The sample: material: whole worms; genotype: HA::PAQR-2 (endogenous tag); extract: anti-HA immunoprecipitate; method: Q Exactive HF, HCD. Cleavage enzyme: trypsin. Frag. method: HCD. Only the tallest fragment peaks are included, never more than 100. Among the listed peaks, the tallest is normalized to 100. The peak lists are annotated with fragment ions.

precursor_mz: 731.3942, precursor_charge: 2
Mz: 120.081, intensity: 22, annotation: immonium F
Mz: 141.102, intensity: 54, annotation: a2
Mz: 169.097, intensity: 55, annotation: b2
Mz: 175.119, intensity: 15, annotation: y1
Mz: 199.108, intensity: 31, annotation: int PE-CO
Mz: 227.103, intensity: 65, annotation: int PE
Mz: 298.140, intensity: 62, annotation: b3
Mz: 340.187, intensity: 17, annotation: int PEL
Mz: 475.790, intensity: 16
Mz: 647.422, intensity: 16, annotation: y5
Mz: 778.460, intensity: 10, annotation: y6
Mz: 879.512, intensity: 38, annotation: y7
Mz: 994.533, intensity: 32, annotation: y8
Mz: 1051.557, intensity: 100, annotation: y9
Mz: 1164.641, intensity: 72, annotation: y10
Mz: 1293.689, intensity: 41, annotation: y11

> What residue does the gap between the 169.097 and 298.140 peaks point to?
A residue mass of 129.043, that of glutamate (E), matches the observed gap of 129.043.

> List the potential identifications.
APELGDTMFLVLR (99%)

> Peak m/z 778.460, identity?
mz=778.460; ion=y6; description=the last 6 residues (MFLVLR), charge 1+

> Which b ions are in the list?
b2 and b3.

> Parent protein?
Long chain fatty acid elongase 2 (elo-2, Q9XVQ9, Caenorhabditis elegans), residues 125 to 137.